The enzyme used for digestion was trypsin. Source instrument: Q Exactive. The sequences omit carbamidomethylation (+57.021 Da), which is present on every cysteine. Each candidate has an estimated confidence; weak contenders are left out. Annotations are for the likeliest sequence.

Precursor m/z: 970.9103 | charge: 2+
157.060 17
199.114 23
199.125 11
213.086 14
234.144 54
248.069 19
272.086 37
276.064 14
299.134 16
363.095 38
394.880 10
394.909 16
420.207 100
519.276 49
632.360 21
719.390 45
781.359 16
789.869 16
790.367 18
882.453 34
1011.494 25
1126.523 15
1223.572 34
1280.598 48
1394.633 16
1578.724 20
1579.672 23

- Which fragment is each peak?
  y2 +SK 234.144
y4 +GE 420.207
y5 +V 519.276
y6 +L 632.360
y7 +S 719.390
y8 +Y 882.453
y9 +E 1011.494
y10 +D 1126.523
y11 +P 1223.572
y12 +G 1280.598
y13 +N 1394.633
y15 +PS 1578.724
y15++ 789.869
b2 +SC 248.069
b3 +D 363.095
y15-NH3++ 781.359
int. DP 213.086
int. CD 276.064
int. PSN 299.134
y15++ M+1 790.367

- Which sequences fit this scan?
  SCDPSNGPDEYSLVGESK
Confidence in the match: 99%

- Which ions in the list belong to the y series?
  y2, y4, y5, y6, y7, y8, y9, y10, y11, y12, y13 and y15.

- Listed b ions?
  b2 and b3.

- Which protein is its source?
  Membrane cofactor protein (CD46, Q6VE48), residues 199 to 216.

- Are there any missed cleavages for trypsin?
  Count: 0.